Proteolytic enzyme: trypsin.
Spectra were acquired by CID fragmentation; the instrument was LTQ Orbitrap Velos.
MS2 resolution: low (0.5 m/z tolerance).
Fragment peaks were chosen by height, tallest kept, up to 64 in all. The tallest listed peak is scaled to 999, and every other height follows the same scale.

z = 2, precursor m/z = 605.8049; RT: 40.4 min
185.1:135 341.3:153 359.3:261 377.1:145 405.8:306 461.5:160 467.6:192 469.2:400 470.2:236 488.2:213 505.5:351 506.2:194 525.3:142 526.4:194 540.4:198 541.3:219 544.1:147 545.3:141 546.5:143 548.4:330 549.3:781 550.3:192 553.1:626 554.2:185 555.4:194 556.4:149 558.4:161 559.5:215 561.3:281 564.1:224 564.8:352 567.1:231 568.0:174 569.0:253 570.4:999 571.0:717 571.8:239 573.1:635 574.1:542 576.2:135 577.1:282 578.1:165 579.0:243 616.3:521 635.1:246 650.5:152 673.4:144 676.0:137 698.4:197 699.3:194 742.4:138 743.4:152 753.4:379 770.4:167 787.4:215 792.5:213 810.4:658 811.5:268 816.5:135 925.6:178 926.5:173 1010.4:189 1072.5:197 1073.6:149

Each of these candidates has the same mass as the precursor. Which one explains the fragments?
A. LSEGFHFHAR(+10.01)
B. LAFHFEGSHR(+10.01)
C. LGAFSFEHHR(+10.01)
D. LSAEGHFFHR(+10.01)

Option D, LSAEGHFFHR(+10.01). For the b and y ions, the match counts are 5 for A, 5 for B, 2 for C and 12 for D.

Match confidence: 99%
Assignments: y1 = 185.1, y6^2 = 405.8, y3 = 469.2, y9^2 = 549.3, y4 = 616.3, b7 = 742.4, y5 = 753.4, y6 = 810.4, y6 iso1 = 811.5, y8 = 1010.4